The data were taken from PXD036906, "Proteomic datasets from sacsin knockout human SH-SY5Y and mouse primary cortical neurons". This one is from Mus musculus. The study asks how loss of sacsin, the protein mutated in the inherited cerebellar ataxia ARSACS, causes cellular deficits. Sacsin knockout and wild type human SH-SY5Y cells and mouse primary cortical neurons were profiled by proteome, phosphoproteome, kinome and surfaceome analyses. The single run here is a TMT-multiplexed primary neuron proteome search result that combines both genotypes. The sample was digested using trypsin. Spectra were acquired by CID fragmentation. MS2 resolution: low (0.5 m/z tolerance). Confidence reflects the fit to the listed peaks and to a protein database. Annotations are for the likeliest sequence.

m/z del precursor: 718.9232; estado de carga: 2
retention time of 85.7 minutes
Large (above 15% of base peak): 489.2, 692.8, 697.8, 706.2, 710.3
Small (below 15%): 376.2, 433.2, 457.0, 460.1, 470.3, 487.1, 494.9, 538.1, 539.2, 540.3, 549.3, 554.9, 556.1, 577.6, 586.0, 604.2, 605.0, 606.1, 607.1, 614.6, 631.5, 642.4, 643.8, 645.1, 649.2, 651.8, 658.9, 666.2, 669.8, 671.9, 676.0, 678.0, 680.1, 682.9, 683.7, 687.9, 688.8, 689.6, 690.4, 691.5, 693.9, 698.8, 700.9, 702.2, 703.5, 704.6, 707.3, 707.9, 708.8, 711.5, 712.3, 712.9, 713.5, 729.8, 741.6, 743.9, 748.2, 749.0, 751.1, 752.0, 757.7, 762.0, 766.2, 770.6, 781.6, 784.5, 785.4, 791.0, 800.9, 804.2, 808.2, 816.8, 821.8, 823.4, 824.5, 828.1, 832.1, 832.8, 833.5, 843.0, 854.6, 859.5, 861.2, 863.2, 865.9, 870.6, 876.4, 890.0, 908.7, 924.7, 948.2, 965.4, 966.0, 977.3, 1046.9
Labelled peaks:
mz,ion
376.2,y1
489.2,y2
460.1,b2
702.2,b4-H2O
710.3,precursor-H2O^2
Possible sequences: {"(tmt)-DDIFLDLK(tmt)": "good, 90%"}
Modifications: a TMT 6/10/11-plex tag on the N-terminus and a TMT 6/10/11-plex tag on K8 | Elemental formula: C61[13C]8H111N11[15N]2O19 | Share of listed intensity explained: 18% | Cleavages seen: 3 of 7 | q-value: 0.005 | Protein's organism: Mus musculus